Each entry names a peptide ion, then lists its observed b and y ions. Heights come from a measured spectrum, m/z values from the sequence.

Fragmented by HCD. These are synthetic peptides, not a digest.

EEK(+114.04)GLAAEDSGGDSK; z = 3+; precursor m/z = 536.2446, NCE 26
147.113	6	y1
234.145	12	y2
259.092	5	b2
275.627	4	y6^2
333.140	5	y7^2
371.690	6	b6^2
397.662	8	y8^2
406.193	11	y4
407.209	6	b7^2
433.180	14	y9^2
463.215	33	y5
468.699	6	y10^2
501.230	3	b3
550.247	46	y6
665.274	100	y7
671.336	8	b5
674.821	15	y13^2
742.373	18	b6
794.316	60	y8
813.410	15	b7
865.353	34	y9
936.391	10	y10
942.453	4	b8

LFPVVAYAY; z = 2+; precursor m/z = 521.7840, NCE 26
182.081	100	y1
253.118	40	y2
261.160	40	b2
358.213	2	b3
416.182	7	y3
457.281	3	b4
487.219	4	y4
556.349	6	b5
586.287	2	y5
627.386	28	b6
782.408	16	y7
790.450	19	b7
861.487	10	b8

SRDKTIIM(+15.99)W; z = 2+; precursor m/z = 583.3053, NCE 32
205.097	30	y1
244.140	4	b2
351.201	8	b6^2
352.133	70	y2
359.167	16	b3
407.743	12	b7^2
465.217	8	y3
481.260	16	b8^2
487.262	8	b4
588.310	18	b5
701.394	58	b6
814.478	100	b7
922.470	6	y7
961.514	14	b8

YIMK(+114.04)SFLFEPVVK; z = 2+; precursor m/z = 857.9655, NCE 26
147.113	13	y1
246.181	12	y2
277.155	32	b2
408.195	7	b3
442.302	50	y4
571.345	19	y5
650.333	31	b4
654.372	21	y10^2
718.413	31	y6
719.892	100	y11^2
737.365	17	b5
776.434	8	y12^2
831.497	21	y7
884.433	12	b6
978.566	37	y8
997.518	17	b7
1065.598	82	y9
1144.586	10	b8
1273.629	17	b9
1307.736	23	y10
1438.776	20	y11

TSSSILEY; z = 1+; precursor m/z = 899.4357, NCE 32
182.081	17	y1
189.087	86	b2
276.119	14	b3
311.124	21	y2
363.151	100	b4
424.208	17	y3
476.235	90	b5
589.319	28	b6
718.362	7	b7